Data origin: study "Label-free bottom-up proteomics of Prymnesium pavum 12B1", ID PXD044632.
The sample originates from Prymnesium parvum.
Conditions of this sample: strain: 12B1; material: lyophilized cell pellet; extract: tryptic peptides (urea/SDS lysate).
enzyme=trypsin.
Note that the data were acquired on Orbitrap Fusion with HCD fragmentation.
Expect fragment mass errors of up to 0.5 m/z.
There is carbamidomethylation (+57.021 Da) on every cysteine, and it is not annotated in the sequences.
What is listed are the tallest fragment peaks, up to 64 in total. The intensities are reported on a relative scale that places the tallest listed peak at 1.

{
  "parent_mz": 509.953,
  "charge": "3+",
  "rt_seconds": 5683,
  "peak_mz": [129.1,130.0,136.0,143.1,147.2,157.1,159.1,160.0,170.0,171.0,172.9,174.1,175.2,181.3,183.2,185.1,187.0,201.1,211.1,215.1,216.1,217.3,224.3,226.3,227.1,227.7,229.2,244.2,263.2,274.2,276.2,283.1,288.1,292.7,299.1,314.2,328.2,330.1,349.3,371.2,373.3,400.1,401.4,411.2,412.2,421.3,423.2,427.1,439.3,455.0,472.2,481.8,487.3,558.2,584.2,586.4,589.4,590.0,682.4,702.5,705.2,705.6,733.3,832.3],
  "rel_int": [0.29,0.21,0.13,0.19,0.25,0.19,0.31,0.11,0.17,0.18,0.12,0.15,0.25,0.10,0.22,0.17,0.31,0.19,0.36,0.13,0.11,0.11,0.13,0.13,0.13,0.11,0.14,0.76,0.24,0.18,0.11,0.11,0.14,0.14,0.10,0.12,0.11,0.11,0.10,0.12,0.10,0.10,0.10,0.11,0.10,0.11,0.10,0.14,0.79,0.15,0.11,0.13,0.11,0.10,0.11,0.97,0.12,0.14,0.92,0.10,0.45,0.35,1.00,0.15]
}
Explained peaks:
  147.2 y1 +K
  244.2 y2 +P
  682.4 y6
  371.2 b3 +RVD
  586.4 b5 +TN
  733.3 b6 +F
  129.1 a1 or y1-H2O
Best candidate: RVDTNFLPLLDPK (secure)
Molecular formula: C70H114N18O20
Calculated monoisotopic mass: 1526.8457 Da
Share of listed intensity explained: 31%
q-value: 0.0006